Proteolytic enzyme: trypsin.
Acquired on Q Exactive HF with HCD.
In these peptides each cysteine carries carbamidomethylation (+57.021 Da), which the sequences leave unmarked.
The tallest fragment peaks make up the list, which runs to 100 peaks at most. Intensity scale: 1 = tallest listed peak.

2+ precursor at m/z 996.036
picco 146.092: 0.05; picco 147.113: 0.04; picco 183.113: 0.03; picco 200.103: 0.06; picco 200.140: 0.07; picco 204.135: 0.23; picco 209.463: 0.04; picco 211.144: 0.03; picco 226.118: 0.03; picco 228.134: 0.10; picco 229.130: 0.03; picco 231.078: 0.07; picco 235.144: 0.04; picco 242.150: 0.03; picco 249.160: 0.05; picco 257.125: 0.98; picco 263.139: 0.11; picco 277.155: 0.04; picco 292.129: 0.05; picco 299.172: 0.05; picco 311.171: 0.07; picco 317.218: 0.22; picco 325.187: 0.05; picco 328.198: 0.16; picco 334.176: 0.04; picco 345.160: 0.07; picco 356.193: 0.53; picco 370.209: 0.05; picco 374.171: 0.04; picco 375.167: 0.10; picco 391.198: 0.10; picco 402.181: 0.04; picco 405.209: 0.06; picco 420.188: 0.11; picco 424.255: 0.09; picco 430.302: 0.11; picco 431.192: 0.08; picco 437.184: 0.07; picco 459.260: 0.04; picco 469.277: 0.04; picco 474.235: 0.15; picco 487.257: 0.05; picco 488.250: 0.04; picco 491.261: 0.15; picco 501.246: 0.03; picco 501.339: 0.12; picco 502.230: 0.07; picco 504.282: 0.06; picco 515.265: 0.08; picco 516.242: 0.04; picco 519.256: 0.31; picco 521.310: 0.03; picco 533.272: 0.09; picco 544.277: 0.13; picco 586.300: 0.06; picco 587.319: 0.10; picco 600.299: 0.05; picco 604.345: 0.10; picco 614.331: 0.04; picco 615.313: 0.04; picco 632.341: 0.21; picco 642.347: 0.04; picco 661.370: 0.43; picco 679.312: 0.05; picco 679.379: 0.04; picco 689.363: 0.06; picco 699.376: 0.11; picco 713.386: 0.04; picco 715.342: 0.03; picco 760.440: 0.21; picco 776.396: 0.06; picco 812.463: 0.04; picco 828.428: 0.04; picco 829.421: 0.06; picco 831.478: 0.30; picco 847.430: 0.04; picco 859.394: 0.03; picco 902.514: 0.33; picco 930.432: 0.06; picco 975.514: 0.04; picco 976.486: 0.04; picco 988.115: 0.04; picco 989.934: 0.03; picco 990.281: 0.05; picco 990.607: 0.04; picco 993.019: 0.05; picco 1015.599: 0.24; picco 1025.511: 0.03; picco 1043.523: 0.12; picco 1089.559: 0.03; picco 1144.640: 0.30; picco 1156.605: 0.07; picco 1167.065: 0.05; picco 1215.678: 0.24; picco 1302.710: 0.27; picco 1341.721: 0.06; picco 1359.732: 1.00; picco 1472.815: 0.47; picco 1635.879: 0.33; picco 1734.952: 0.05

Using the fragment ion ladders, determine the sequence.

Neutral precursor mass: 1990.057 Da, from m/z 996.036 at charge 2+.

y series, C-terminal end first, starting from the mass of water plus a proton (19.018):
y1 147.113: +128.095 = K
y2 204.135: +57.022 = G
y3 317.218: +113.083 = L/I
y4 430.302: +113.084 = L/I
y5 501.339: +71.037 = A
y6 661.370: +160.031 = C(+57.02)
y7 760.440: +99.070 = V
y8 831.478: +71.038 = A
y9 902.514: +71.036 = A
y10 1015.599: +113.085 = L/I
y11 1144.640: +129.041 = E
y12 1215.678: +71.038 = A
y13 1302.710: +87.032 = S
y14 1359.732: +57.022 = G
y15 1472.815: +113.083 = L/I
y16 1635.879: +163.064 = Y
y17 1734.952: +99.073 = V
Intact peptide (MH+) less the final y ion: 256.11 = possibly Q + Q

Beginning at a proton (1.007), read the b ions from the N-terminus:
b 257.125: +256.118 = possibly Q + Q
b 356.193: +99.068 = V
b 519.256: +163.063 = Y
b 632.341: +113.085 = L/I
b 689.363: +57.022 = G
b 776.396: +87.033 = S
b 847.430: +71.034 = A
b 1089.559: +242.129 = a gap that could be E + L/I, or K + N

Result: (256.118 Da)VYLGSAELAAVCALLGK, incomplete where a mass is shown. L = Leu or Ile.

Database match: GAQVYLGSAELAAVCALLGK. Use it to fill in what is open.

256.118 = GAQ (calculated 256.117)
Total: 1990.056 Da calculated, 1990.057 Da from the precursor.

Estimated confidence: 99%
Ion assignments: 147.11 -> y1; 204.14 -> y2; 317.22 -> y3; 430.30 -> y4; 501.34 -> y5; 661.37 -> y6; 760.44 -> y7; 831.48 -> y8; 902.51 -> y9; 1015.60 -> y10; 1144.64 -> y11; 1215.68 -> y12; 1302.71 -> y13; 1359.73 -> y14; 1472.82 -> y15; 1635.88 -> y16; 1734.95 -> y17; 257.13 -> b3; 356.19 -> b4; 519.26 -> b5; 632.34 -> b6; 689.36 -> b7; 776.40 -> b8; 847.43 -> b9; 1089.56 -> b11; 1341.72 -> y14-H2O; 501.25 -> b5-H2O; 502.23 -> b5-NH3; 614.33 -> b6-H2O; 615.31 -> b6-NH3; 829.42 -> b9-H2O; 229.13 -> a3; 328.20 -> a4; 491.26 -> a5; 604.35 -> a6; 200.10 -> AQ internal; 200.14 -> QV-CO internal; 228.13 -> QV internal; 235.14 -> VY-CO internal; 242.15 -> AAV internal; 249.16 -> YL-CO internal; 263.14 -> VY internal; 277.16 -> YL internal; 299.17 -> AQV internal; 334.18 -> YLG internal; 345.16 -> CAL internal; 391.20 -> QVY internal; 402.18 -> AAVC internal; 504.28 -> QVYL internal